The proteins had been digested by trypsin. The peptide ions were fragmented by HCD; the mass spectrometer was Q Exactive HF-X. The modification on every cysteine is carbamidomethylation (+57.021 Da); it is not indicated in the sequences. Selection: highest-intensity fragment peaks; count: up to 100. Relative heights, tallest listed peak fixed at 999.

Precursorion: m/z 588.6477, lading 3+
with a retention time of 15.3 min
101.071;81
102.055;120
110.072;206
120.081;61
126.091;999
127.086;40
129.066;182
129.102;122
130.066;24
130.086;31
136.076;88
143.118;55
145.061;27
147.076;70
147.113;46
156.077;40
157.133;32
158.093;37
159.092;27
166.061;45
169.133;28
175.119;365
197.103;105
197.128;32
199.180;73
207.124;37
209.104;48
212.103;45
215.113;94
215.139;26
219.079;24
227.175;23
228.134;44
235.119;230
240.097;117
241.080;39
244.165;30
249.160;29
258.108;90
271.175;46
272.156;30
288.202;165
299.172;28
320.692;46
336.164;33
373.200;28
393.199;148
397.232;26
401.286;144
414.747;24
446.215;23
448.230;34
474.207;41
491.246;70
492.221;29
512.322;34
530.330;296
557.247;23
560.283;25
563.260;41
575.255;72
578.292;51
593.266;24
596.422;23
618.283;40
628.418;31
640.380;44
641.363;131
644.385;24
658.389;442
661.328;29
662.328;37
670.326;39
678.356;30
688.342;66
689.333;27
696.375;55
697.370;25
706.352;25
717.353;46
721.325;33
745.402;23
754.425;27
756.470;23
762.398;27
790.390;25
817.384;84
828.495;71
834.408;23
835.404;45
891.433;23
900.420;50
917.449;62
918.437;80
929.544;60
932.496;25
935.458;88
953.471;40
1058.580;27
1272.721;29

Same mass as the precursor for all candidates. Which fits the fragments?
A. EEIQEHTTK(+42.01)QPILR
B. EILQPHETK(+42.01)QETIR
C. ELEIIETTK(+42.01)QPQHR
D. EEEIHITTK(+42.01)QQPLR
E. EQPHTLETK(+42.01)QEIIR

Answer: E

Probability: 0.99
Labelled peaks:
Imm-Q: 101.071
a1+: 102.055
Imm-H: 110.072
Imm-K(ac)-NH3: 126.091
Imm-K(ac): 143.118
y1-NH3+: 158.093
y1+: 175.119
int(TL-H2O): 197.128
int(II-CO): 199.180
int(PH-CO): 207.124
int(TL): 215.139
int(II): 227.175
int(PH): 235.119
b2-H2O+: 240.097
b2-NH3+: 241.080
b2+: 258.108
y2-NH3+: 271.175
y2+: 288.202
int(K(+42.01)Q): 299.172
y5-H2O++: 320.692
int(PHT): 336.164
y3+: 401.286
y6++: 414.747
b4-H2O+: 474.207
b4+: 492.221
y4-H2O+: 512.322
y4+: 530.330
b5-H2O+: 575.255
int(PHTLE): 578.292
b5+: 593.266
y5-H2O+: 640.380
y5-NH3+: 641.363
y5+: 658.389
a6+: 678.356
b6-H2O+: 688.342
b6-NH3+: 689.333
b6+: 706.352
y12-NH3++: 745.402
b7-H2O+: 817.384
y6+: 828.495
b7+: 835.404
b8-H2O+: 918.437
y7+: 929.544
y8+: 1058.580
y10+: 1272.721